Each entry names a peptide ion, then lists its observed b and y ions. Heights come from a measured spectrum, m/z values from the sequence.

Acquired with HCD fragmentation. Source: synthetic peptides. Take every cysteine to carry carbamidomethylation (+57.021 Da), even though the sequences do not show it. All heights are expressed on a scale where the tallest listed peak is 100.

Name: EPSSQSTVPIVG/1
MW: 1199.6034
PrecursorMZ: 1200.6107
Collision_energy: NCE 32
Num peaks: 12
175.108 10 y2
227.103 10 b2
288.192 7 y3
314.135 10 b3
385.245 100 y4
401.167 14 b4
484.313 17 y5
529.225 59 b5
616.257 31 b6
717.305 48 b7
816.373 59 b8
1026.510 7 b10

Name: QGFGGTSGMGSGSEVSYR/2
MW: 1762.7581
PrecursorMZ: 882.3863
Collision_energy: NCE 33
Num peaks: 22
175.119 14 y1
186.087 17 b2
333.156 20 b3
338.182 9 y2
390.177 3 b4
425.214 35 y3
524.283 20 y4
548.246 1 b6
635.278 1 b7
653.325 8 y5
740.357 9 y6
797.379 35 y7
818.357 1 y17^2
884.411 30 y8
941.432 100 y9
1072.473 31 y10
1129.494 63 y11
1216.526 62 y12
1317.574 17 y13
1374.595 18 y14
1431.617 31 y15
1635.707 2 y17

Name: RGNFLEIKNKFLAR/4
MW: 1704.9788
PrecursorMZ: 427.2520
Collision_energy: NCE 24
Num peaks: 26
175.119 9 y1
246.156 15 y2
253.658 9 y4^2
294.666 4 b5^2
328.173 35 b3
330.547 9 y8^3
359.188 1 b6^2
359.240 30 y3
374.727 3 y6^2
411.256 4 y10^3
438.774 22 y7^2
449.923 4 b11^3
460.278 1 y11^3
475.241 100 b4
487.617 1 b12^3
495.316 28 y8^2
506.309 13 y4
536.799 1 b9^2
559.838 57 y9^2
588.325 11 b5
600.846 7 b10^2
616.380 8 y10^2
634.404 4 y5
717.368 8 b6
748.446 7 y6
876.541 2 y7

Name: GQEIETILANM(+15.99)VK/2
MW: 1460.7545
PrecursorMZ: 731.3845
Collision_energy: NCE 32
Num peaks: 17
147.113 35 y1
186.087 31 b2
246.181 10 y2
315.130 100 b3
393.217 11 y3
428.214 22 b4
507.260 38 y4
557.257 9 b5
578.297 63 y5
658.304 8 b6
691.381 84 y6
771.388 9 b7
804.465 37 y7
905.512 64 y8
955.509 3 b9
1034.555 71 y9
1147.639 28 y10

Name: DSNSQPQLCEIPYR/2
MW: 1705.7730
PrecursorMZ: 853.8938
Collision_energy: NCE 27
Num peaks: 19
175.119 2 y1
203.066 3 b2
317.109 6 b3
404.141 14 b4
435.235 44 y3
532.200 8 b5
548.319 6 y4
588.298 19 y9^2
677.362 4 y5
757.311 1 b7
837.392 13 y6
870.395 2 b8
950.476 7 y7
1078.535 3 y8
1159.468 2 b10
1175.588 100 y9
1272.552 3 b11
1303.646 4 y10
1390.678 3 y11

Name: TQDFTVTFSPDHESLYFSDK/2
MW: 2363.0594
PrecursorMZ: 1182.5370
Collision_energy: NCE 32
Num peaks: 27
147.113 10 y1
230.114 61 b2
262.140 24 y2
345.140 100 b3
349.172 40 y3
492.209 22 b4
496.240 44 y4
593.257 14 b5
659.304 29 y5
669.304 7 y11^2
692.325 7 b6
772.388 9 y6
836.878 13 y14^2
859.420 26 y7
936.936 8 y16^2
988.462 21 y8
1010.470 8 y17^2
1067.984 6 y18^2
1125.521 33 y9
1132.013 6 y19^2
1240.548 7 y10
1337.601 68 y11
1424.633 55 y12
1571.701 33 y13
1672.749 57 y14
1771.817 16 y15
1872.865 9 y16

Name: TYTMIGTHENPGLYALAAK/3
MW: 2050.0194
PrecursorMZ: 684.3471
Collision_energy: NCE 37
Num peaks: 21
147.113 67 y1
218.150 68 y2
265.118 100 b2
289.187 65 y3
366.166 44 b3
402.271 37 y4
452.269 7 y9^2
473.308 27 y5
636.372 33 y6
642.341 19 y12^2
721.375 16 y14^2
749.456 11 y7
777.917 17 y15^2
806.477 16 y8
843.438 7 y16^2
893.961 15 y17^2
903.530 76 y9
1017.573 31 y10
1146.615 25 y11
1283.674 8 y12
1441.743 13 y14

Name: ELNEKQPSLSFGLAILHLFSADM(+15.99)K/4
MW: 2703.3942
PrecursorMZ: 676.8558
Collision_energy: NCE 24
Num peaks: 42
243.134 8 b2
294.148 14 y2
357.177 4 b3
463.733 9 b8^2
482.731 2 y8^2
486.219 2 b4
520.275 8 b9^2
526.950 14 y14^3
539.273 5 y9^2
555.961 5 y15^3
563.791 12 b10^2
567.244 5 y5
593.655 2 y16^3
595.816 8 y10^2
614.314 2 b5
631.334 25 y11^2
637.325 2 b11^2
655.017 21 y18^3
665.836 5 b12^2
687.876 18 y12^2
697.703 2 y19^3
713.393 1 b19^3
714.313 5 y6
716.387 100 y13^2
740.401 8 y20^3
742.373 11 b6
757.896 4 b14^2
783.415 5 y21^3
789.921 51 y14^2
814.438 2 b15^2
821.430 36 y22^3
827.397 5 y7
833.437 91 y15^2
859.124 1 y23^3
889.979 25 y16^2
926.458 6 b8
933.495 4 y17^2
964.456 5 y8
982.021 11 y18^2
1039.542 5 b9
1077.540 2 y9
1126.574 5 b10